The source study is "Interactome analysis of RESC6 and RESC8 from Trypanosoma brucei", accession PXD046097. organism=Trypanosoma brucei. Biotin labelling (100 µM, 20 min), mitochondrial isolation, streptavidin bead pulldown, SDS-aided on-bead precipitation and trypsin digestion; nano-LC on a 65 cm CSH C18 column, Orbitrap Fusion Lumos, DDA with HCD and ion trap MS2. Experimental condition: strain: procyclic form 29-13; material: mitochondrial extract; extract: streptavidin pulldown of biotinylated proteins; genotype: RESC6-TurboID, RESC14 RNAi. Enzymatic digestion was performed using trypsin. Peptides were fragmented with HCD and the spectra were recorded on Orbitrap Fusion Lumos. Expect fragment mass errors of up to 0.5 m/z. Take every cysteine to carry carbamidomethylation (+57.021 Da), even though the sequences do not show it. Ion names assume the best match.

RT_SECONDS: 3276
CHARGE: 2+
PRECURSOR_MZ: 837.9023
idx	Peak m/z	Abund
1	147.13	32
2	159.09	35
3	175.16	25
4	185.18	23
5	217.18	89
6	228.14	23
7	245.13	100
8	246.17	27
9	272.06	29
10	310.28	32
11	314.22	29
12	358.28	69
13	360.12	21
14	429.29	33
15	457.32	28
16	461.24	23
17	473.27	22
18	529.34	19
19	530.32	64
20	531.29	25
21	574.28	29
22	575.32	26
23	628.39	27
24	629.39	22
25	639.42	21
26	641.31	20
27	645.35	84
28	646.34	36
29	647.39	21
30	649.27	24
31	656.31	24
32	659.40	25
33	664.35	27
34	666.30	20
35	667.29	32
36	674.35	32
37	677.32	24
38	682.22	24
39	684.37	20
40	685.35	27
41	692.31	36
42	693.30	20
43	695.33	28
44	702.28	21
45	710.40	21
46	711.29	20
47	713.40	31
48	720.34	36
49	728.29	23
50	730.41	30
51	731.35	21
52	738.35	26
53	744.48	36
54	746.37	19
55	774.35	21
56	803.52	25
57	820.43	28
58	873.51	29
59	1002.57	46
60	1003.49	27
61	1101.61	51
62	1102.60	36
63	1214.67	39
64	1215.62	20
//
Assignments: y_1 +K (147.13); y_2 +Y (310.28); y_3 +Y (473.27); y_4 +G (530.32); y_5 +N(+0.98) (645.35); y_6 +V (744.48); y_7 +E (873.51); y_8 +E (1002.57); y_9 +V (1101.61); y_10 +L (1214.67); b_2 +TD (217.18); b_3 +P (314.22); b_4 +F (461.24); b_5 +L (574.28); y_5-NH3 (628.39); y_4 M+1 (531.29); y_5 M+1 (646.34); y_8 M+1 (1003.49); y_9 M+1 (1102.60); y_10 M+1 (1215.62)
Best match: TDPFLVEEVN(+0.98)GYYK
Estimated probability: 0.95
Formula: C78H111N15O26
Precursor neutral mass: 1673.790 Da